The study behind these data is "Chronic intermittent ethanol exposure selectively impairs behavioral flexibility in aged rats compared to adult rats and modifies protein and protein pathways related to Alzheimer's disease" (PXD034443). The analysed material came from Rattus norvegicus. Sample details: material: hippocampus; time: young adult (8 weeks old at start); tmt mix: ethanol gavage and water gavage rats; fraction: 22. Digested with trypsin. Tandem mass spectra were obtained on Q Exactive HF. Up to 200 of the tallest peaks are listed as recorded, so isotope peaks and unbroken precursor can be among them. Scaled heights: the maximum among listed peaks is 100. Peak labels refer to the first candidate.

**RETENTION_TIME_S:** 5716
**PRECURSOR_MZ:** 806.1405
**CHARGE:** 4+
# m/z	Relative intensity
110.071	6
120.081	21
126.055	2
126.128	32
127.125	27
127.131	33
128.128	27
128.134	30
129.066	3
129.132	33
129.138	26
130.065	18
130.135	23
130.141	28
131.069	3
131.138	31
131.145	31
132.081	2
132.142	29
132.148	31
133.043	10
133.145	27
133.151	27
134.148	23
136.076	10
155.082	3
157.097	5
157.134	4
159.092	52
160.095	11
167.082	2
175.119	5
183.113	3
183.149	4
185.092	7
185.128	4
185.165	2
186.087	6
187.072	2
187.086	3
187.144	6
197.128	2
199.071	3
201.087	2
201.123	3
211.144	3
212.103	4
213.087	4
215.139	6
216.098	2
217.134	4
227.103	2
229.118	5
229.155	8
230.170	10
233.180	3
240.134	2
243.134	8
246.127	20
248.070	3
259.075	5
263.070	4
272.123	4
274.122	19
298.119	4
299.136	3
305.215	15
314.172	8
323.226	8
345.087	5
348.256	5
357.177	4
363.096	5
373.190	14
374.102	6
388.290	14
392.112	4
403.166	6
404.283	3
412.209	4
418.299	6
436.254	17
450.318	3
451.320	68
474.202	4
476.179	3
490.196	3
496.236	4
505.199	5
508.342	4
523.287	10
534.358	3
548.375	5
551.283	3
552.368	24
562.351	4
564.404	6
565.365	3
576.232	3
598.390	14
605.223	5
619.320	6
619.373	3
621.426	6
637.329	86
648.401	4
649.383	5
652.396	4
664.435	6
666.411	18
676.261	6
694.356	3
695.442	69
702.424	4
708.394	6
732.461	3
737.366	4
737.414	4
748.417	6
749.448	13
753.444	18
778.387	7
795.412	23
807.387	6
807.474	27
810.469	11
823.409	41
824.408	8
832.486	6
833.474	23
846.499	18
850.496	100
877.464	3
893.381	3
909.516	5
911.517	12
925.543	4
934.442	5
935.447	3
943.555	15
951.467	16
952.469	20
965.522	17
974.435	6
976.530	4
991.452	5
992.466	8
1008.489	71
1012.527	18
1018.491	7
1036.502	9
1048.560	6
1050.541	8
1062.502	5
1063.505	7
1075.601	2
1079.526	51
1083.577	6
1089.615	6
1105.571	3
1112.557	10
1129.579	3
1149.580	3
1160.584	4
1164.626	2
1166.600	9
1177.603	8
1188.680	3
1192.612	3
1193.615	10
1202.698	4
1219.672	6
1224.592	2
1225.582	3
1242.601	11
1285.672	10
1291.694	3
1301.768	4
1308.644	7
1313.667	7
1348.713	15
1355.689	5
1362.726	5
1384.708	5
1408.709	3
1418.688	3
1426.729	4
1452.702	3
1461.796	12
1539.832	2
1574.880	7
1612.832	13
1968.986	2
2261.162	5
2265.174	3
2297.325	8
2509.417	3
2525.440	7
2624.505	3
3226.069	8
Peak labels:
850.496	y(5)
637.329	b(3)
1008.489	b(6)
451.320	y(1)
159.092	W immonium
1079.526	b(7)
823.409	b(4)
129.132	tag reporter
127.131	tag reporter
126.128	tag reporter
131.138	tag reporter
132.148	tag reporter
131.145	tag reporter
128.134	tag reporter
132.142	tag reporter
130.141	tag reporter
133.145	tag reporter
133.151	tag reporter
128.128	tag reporter
127.125	tag reporter
129.138	tag reporter
552.368	y(2)
130.135	tag reporter
833.474	y(5)-NH3
134.148	tag reporter
795.412	a(4)
246.127	int. C(+57.02)L-CO
274.122	int. C(+57.02)L
666.411	y(3)
753.444	y(4)
436.254	b(1)
965.522	y(6)
951.467	b(5)
305.215	cleaved tag
160.095	W immonium 13C
523.287	b(2)
133.043	C(cam) immonium
1112.557	y(7)
824.408	b(4) 13C
1177.603	y(8)-CH4SO
243.134	int. LE
314.172	int. LEA
1063.505	y(16)-NH3²⁺
185.092	int. PS
374.102	int. EM(+15.99)D-H2O
403.166	int. C(+57.02)LE
832.486	y(5)-H2O
1048.560	y(7)-CH4SO
186.087	int. QG
619.320	b(3)-H2O
215.139	int. LE-CO
229.118	int. ID
1062.502	b(7)-NH3
649.383	y(3)-NH3
505.199	int. LEM(+15.99)D
934.442	b(5)-NH3
363.096	int. DSC(+57.02)
157.097	int. PS-CO
345.087	int. DSC(+57.02)-H2O
157.134	int. AI-CO
357.177	int. GAID
185.128	int. AI
263.070	int. M(+15.99)D
213.087	int. DP
392.112	int. EM(+15.99)D
648.401	y(3)-H2O
474.202	int. C(+57.02)LEA
935.447	b(5)-NH3 13C
299.136	int. PSN
476.179	int. IDSC(+57.02)
129.066	int. GA
248.070	int. SC(+57.02)
534.358	y(2)-H2O
1192.612	b(8)
490.196	int. SC(+57.02)LE
201.123	int. ID-CO
216.098	int. NT
167.082	int. PS-H2O
201.087	int. EA
Possible sequences:
1. (+304.21)-MSNWQGAIDSC(+57.02)LEALEM(+15.99)DPSNTK(+304.21), 99%
Modified residues: a TMTpro tag on the N-terminus, carbamidomethylation on C11, oxidation on M17 and a TMTpro tag on K23
Formula: C123[13C]14H219N31[15N]4O47S3
Theoretical neutral mass: 3220.5336 Da
Intensity explained: 63%
Bond coverage: 15 of 22
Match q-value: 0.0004
Stretches of unproven order: D9-E16